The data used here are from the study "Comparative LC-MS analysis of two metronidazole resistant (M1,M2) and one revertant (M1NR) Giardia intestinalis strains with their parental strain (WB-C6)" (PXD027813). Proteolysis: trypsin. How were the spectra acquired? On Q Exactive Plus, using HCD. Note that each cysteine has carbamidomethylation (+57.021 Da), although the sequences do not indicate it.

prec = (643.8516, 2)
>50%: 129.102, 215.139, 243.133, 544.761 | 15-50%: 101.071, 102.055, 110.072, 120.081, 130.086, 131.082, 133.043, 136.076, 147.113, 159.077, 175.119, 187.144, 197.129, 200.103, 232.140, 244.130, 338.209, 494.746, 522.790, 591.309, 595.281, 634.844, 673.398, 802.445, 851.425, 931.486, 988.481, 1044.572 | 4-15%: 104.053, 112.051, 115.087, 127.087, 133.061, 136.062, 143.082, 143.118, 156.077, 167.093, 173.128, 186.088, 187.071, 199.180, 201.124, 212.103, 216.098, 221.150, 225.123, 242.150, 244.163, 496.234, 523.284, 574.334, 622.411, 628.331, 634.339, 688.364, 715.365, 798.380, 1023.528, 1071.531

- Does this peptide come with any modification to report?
  No, nothing to report.

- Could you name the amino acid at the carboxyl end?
  Lysine, i.e. K.

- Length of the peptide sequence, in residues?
  Peptide length = 11 residues.

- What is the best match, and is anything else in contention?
    ELLEEVNANKK, 99%

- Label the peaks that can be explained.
  y1 147.113; y5 574.334; y6 673.398; y7 802.445; y8 931.486; y9 1044.572; y9^2 522.790; b2 243.133; y1-H2O 129.102; y1-NH3 130.086; b2-H2O 225.123; b3-H2O 338.209; a1 102.055; a2 215.139; prec-H2O^2 634.844

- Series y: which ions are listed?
  y1, y5, y6, y7, y8 and y9.